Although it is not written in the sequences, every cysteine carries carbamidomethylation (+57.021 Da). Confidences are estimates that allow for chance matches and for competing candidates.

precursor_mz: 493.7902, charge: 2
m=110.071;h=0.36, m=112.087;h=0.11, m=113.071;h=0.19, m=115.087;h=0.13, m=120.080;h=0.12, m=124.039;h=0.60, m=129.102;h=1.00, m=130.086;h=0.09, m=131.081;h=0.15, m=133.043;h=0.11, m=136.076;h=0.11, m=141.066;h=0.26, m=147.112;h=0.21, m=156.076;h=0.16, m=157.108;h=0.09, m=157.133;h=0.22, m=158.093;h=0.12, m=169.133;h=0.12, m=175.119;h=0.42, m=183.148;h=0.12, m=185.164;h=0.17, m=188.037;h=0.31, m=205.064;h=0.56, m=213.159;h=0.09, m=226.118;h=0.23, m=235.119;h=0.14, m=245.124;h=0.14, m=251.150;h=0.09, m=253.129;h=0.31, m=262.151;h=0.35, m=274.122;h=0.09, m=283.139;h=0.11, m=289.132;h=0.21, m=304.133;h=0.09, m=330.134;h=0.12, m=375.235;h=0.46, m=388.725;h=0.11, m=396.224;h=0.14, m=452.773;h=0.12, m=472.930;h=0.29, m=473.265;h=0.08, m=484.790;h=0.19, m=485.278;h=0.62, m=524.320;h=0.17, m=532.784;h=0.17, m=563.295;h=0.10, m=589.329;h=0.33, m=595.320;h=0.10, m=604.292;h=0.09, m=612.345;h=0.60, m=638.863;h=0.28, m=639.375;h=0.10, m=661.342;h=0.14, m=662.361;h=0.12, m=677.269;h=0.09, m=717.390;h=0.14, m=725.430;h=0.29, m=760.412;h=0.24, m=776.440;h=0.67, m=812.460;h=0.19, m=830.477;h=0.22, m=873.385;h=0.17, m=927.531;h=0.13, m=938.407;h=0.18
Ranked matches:
  RILNDLSR (0.99)
Modifications: none
Formula: C41H75N15O13
Calculated monoisotopic mass: 985.5669 Da
Intensity explained: 28%
Bonds covered: 5 of 7
Measured neutral mass: 985.566 Da
What each peak is: 175.119 y1+, 262.151 y2+, 375.235 y3+, 717.390 y6+, 830.477 y7+, 612.345 b5+, 725.430 b6+, 812.460 b7+, 157.108 y1-H2O+, 158.093 y1-NH3+, 245.124 y2-NH3+, 595.320 b5-NH3+, 484.790 precursor-H2O++, 485.278 precursor-NH3++, 112.087 immonium R-NH3

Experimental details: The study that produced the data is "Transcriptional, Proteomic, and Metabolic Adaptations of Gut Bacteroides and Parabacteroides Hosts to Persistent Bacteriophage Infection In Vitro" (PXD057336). The enzyme used for digestion was trypsin. These are HCD spectra acquired on Orbitrap Exploris 480.